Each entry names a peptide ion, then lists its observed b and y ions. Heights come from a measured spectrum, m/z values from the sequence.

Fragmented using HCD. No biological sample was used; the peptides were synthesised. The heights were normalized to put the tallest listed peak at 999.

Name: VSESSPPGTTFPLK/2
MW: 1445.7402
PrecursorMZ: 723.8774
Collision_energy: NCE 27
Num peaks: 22
147.113 21 y1
187.108 79 b2
316.150 43 b3
357.250 106 y3
403.182 40 b4
430.747 14 y8^2
479.274 422 y9^2
490.214 41 b5
504.318 25 y4
522.790 25 y10^2
605.366 24 y5
630.827 15 y12^2
674.343 11 y13^2
763.435 30 y7
860.488 187 y8
943.437 6 b10
957.540 999 y9
1044.572 179 y10
1090.505 12 b11
1131.604 191 y11
1260.647 45 y12
1347.679 30 y13

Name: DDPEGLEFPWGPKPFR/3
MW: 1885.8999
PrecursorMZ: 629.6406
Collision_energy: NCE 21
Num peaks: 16
175.119 25 y1
231.061 163 b2
328.114 66 b3
444.248 23 y7^2
457.157 98 b4
492.774 99 y8^2
514.178 86 b5
566.309 296 y9^2
627.262 198 b6
630.830 728 y10^2
687.372 237 y11^2
715.883 999 y12^2
756.305 53 b7
780.404 305 y13^2
828.930 535 y14^2
984.541 27 y8

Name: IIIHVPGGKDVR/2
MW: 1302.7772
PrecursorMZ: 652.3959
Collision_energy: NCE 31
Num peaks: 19
175.119 38 y1
227.175 112 b2
274.187 377 y2
340.259 12 b3
364.706 5 y7^2
389.214 8 y3
414.240 9 y8^2
477.318 277 b4
482.770 102 y9^2
539.312 102 y10^2
574.331 4 y5
576.387 272 b5
595.854 25 y11^2
631.352 27 y6
728.405 999 y7
827.473 201 y8
964.532 141 y9
1030.604 63 b10
1077.616 54 y10

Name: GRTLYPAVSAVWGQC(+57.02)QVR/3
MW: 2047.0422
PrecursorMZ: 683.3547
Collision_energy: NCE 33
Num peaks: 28
158.092 40 b3^2
175.119 604 y1
274.187 53 y2
296.166 39 b5^2
315.178 28 b3
344.692 124 b6^2
380.211 94 b7^2
402.246 123 y3
429.745 178 b8^2
467.222 178 y7^2
473.261 134 b9^2
508.780 34 b10^2
516.756 28 y8^2
562.277 157 y4
591.325 298 b5
651.354 114 b12^2
679.864 30 b13^2
690.335 176 y5
747.357 999 y6
759.415 535 b7
858.483 129 b8
933.436 912 y7
945.515 78 b9
1016.552 447 b10
1032.504 216 y8
1103.542 73 y9
1115.621 323 b11
1190.573 137 y10

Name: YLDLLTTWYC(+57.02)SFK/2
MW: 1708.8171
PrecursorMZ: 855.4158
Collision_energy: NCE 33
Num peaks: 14
147.113 170 y1
277.155 329 b2
294.181 63 y2
381.213 105 y3
392.182 999 b3
505.266 218 b4
541.244 342 y4
704.307 306 y5
890.387 331 y6
991.434 440 y7
1092.482 843 y8
1205.566 341 y9
1318.650 143 y10
1433.677 299 y11